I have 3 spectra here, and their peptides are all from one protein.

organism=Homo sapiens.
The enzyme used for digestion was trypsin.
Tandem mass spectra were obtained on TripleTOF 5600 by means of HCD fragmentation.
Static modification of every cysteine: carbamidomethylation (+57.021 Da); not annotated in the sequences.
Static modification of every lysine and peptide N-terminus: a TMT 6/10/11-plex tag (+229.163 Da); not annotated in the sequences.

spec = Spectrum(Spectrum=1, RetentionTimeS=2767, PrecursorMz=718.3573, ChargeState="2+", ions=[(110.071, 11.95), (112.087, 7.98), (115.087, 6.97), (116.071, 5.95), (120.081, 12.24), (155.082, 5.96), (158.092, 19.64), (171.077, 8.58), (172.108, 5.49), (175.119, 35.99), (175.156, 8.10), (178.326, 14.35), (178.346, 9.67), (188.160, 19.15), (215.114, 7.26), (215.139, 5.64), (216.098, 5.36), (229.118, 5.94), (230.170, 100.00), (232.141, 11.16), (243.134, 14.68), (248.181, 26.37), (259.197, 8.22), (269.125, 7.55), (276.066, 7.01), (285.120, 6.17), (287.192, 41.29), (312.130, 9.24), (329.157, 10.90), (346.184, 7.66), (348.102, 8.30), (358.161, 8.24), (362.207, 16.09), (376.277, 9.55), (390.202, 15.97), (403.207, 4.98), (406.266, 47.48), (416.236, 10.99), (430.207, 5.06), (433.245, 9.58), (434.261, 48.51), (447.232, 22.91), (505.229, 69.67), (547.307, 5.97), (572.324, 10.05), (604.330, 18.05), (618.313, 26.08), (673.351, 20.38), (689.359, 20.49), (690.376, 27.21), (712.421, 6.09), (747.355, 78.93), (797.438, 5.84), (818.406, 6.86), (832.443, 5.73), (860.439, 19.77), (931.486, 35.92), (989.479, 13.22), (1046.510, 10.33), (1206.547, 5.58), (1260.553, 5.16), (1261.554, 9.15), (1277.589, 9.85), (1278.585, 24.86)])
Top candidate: CDLELETNGR (prob. 99%)
Annotation:
| m/z | ion |
|---|---|
| 112.087 | immonium R-NH3 |
| 158.092 | y1-NH3 |
| 175.119 | y1 |
| 215.114 | y2-NH3 |
| 230.170 | cleaved tag |
| 232.141 | y2 |
| 329.157 | y3-NH3 |
| 346.184 | y3 |
| 358.161 | int. DLE |
| 362.207 | a1 |
| 390.202 | b1 |
| 430.207 | y4-NH3 |
| 447.232 | y4 |
| 505.229 | b2 |
| 618.313 | b3 |
| 689.359 | y6 |
| 747.355 | b4 |
| 818.406 | y7 |
| 832.443 | a5 |
| 860.439 | b5 |
| 931.486 | y8 |
| 989.479 | b6 |
| 1046.510 | y9 |

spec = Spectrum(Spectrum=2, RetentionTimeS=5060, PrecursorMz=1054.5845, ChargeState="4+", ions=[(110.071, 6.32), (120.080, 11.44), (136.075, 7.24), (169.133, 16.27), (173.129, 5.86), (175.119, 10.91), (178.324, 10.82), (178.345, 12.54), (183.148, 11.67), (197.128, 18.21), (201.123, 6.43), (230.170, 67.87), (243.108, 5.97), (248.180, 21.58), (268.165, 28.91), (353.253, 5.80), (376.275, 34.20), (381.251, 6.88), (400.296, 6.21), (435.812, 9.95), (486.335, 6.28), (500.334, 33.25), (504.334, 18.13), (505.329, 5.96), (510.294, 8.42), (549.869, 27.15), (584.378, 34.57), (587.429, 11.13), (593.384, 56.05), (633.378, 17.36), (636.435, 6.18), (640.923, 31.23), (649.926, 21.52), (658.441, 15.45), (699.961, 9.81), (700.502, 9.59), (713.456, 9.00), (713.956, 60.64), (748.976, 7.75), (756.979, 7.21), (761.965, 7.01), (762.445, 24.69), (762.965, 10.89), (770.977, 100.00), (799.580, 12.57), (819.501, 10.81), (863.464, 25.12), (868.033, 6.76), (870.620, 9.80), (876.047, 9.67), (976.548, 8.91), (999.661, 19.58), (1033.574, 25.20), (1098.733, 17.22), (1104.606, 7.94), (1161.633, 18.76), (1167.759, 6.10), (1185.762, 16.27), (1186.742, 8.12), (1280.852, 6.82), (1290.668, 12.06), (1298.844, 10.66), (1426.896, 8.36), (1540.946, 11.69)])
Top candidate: KLVAEVSLQNPLPVALEGCTFTVEGAGLTEEQK (prob. 99%)
Annotation:
| m/z | ion |
|---|---|
| 120.080 | immonium F |
| 169.133 | int. PV-CO |
| 173.129 | int. SL-CO |
| 197.128 | int. PV |
| 201.123 | int. SL |
| 230.170 | cleaved tag |
| 243.108 | int. QN |
| 268.165 | int. PVA |
| 376.275 | y1 |
| 381.251 | int. LPVA |
| 400.296 | b3++ |
| 435.812 | b4++ |
| 500.334 | b5++ |
| 504.334 | y2 |
| 510.294 | int. PVALE |
| 549.869 | b6++ |
| 584.378 | b7-H2O++ |
| 587.429 | b1 |
| 593.384 | b7++ |
| 633.378 | y3 |
| 640.923 | b8-H2O++ |
| 649.926 | b8++ |
| 713.956 | b9++ |
| 761.965 | b10-H2O++ |
| 770.977 | b10++ |
| 799.580 | b3 |
| 819.501 | b11++ |
| 863.464 | y5 |
| 870.620 | b4 |
| 876.047 | b12++ |
| 976.548 | y6 |
| 999.661 | b5 |
| 1033.574 | y7 |
| 1098.733 | b6 |
| 1104.606 | y8 |
| 1161.633 | y9 |
| 1167.759 | b7-H2O |
| 1185.762 | b7 |
| 1290.668 | y10 |
| 1298.844 | b8 |
| 1426.896 | b9 |
| 1540.946 | b10 |

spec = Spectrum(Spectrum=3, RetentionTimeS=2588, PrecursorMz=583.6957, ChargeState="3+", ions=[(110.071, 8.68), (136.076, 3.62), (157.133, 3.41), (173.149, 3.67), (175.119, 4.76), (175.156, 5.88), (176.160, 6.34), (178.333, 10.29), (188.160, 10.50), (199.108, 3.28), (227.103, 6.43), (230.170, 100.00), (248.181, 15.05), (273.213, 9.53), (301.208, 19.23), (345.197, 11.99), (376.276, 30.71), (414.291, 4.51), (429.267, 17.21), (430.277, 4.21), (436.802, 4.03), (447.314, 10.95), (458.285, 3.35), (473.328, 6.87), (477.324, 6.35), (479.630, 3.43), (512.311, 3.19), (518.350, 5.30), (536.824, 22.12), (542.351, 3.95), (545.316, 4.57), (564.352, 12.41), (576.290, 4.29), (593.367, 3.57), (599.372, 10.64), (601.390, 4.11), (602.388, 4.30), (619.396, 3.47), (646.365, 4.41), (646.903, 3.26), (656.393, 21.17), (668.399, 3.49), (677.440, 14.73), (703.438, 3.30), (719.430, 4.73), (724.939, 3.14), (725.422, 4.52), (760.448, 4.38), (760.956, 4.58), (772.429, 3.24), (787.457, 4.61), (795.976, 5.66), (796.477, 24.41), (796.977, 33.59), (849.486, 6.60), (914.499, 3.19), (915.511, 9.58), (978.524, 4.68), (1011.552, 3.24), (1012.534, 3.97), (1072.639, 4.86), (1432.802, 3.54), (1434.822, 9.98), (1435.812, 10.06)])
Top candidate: AIKEGDLSTK (prob. 99%)
Annotation:
| m/z | ion |
|---|---|
| 230.170 | cleaved tag |
| 273.213 | a1 |
| 301.208 | b1 |
| 376.276 | y1 |
| 414.291 | b2 |
| 477.324 | y2 |
| 536.824 | b6++ |
| 564.352 | y3 |
| 593.367 | b7++ |
| 668.399 | y8++ |
| 677.440 | y4 |
| 724.939 | y9++ |
| 849.486 | y6 |
| 978.524 | y7 |
| 1072.639 | b6 |

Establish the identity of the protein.
Protein-glutamine gamma-glutamyltransferase 2 (TGM2, P21980).

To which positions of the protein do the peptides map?
CDLELETNGR (10-19), AIKEGDLSTK (378-387), KLVAEVSLQNPLPVALEGCTFTVEGAGLTEEQK (602-634).

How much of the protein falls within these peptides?
53 of 687 residues, which is 8%.